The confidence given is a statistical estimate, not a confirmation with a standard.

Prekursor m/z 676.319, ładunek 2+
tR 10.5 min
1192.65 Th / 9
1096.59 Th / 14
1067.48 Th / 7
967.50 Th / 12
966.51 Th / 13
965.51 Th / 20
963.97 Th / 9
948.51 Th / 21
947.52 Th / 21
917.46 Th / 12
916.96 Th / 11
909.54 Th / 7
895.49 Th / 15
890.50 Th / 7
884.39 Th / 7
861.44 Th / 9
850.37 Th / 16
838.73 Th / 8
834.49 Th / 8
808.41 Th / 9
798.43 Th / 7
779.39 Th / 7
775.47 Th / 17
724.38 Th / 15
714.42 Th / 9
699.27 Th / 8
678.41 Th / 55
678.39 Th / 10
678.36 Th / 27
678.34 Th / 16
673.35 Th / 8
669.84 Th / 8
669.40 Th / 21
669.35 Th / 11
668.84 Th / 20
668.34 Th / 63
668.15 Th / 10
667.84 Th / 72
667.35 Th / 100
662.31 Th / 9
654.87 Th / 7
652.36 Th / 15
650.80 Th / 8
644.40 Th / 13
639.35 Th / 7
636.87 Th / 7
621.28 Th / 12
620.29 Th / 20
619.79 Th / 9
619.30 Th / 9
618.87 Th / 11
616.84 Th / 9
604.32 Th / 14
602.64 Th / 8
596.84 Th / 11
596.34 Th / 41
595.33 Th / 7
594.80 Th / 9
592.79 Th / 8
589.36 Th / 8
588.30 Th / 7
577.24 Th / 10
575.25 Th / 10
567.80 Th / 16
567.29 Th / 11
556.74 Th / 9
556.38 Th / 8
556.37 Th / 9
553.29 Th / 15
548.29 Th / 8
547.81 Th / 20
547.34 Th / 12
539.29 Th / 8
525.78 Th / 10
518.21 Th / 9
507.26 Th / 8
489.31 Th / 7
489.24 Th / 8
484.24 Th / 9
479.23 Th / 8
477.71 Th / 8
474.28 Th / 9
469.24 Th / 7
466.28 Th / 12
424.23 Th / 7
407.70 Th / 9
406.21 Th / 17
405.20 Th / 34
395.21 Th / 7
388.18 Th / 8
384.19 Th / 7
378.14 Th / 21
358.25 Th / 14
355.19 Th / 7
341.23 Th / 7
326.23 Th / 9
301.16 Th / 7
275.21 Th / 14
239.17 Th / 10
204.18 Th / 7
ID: C(cam)PFGDK(cm)SNLAGK - 75%; alternatively something unlisted - 25%
Explained peaks:
- y2+, 204.18
- y3+, 275.21
- y6+, 589.36
- y7+, 775.47
- y8+, 890.50
- y9+, 947.52
- y10++, 547.81
- y11++, 596.34
- b3+, 405.20
- b5+, 577.24
- b7+, 850.37
- y5-H2O+, 484.24
- precursor-H2O++, 667.35

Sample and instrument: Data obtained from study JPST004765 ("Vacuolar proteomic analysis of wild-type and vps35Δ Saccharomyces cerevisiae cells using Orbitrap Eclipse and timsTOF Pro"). The origin of the sample is Saccharomyces cerevisiae. The sample: strain: BY4741; material: isolated vacuoles; genotype: vps35 deletion; time: stationary phase. The digestion used trypsin. Low-resolution MS/MS; allow 0.5 m/z on fragment masses.